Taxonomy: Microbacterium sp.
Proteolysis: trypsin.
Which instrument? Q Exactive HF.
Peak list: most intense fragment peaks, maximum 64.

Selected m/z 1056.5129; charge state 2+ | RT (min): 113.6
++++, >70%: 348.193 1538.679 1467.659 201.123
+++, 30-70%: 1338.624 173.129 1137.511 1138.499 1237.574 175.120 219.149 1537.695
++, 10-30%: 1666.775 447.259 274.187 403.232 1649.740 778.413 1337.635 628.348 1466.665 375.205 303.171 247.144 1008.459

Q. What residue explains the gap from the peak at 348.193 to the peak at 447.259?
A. The spacing of 99.066 matches valine (V), whose residue mass is 99.068.

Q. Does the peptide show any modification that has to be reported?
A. Modifications to report: none.

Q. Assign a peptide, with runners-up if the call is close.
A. SIFVQAETVEDDFLDEVR [0.99]

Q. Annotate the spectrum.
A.
b3 348.193
b2 201.123
a2 173.129
y9 1137.511
y1 175.120
FV-CO internal 219.149
y13 1537.695
b4 447.259
y2 274.187
y3 403.232
y6 778.413
y11 1337.635
b6-H2O 628.348
y12 1466.665
FVQ internal 375.205
FV internal 247.144
y8 1008.459

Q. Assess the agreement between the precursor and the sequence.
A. The m/z should be 1056.5102 in theory, so the error is +2.5 ppm.

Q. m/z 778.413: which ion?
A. The peak at m/z 778.413 is y6: the last 6 residues (FLDEVR), charge 1+.

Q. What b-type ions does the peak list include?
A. b2, b3 and b4.